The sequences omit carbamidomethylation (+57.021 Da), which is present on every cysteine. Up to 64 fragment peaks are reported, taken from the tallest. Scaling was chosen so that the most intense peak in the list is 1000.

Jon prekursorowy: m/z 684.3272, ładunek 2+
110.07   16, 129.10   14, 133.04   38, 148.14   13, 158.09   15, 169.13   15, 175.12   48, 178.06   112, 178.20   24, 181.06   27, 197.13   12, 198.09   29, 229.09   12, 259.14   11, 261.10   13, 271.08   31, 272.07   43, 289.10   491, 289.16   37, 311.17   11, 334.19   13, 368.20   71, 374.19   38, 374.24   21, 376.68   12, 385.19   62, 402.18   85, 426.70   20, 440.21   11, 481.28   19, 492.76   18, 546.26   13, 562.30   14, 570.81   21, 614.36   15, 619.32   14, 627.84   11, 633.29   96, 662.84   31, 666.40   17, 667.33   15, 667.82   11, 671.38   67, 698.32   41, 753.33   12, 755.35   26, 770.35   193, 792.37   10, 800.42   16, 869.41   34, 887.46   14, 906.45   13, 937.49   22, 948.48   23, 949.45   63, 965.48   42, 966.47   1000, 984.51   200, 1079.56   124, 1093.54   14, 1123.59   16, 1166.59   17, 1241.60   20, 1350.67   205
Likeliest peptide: CQIPVHSQENR
Match probability: 99%
Elemental formula: C55H90N20O19S
Error: -1.0 ppm
Assigned peaks: y1 = 175.12 | y2 = 289.16 | y4 = 546.26 | y5 = 633.29 | y6 = 770.35 | y7 = 869.41 | y8 = 966.47 | y9 = 1079.56 | b2 = 289.10 | b3 = 402.18 | y1-NH3 = 158.09 | y6-NH3 = 753.33 | y6-H2O 2+ = 376.68 | y7-NH3 2+ = 426.70 | y8-NH3 = 949.45 | b2-H2O = 271.08 | b2-NH3 = 272.07 | a1 = 133.04 | a2 = 261.10 | a3 = 374.19 | int(PV-CO) = 169.13 | int(PV) = 197.13 | int(PVH) = 334.19 | imm H = 110.07

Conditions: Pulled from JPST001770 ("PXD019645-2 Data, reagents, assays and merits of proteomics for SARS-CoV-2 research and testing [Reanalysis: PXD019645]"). The protein sample was treated with trypsin for digestion. MS used: Orbitrap Fusion Lumos.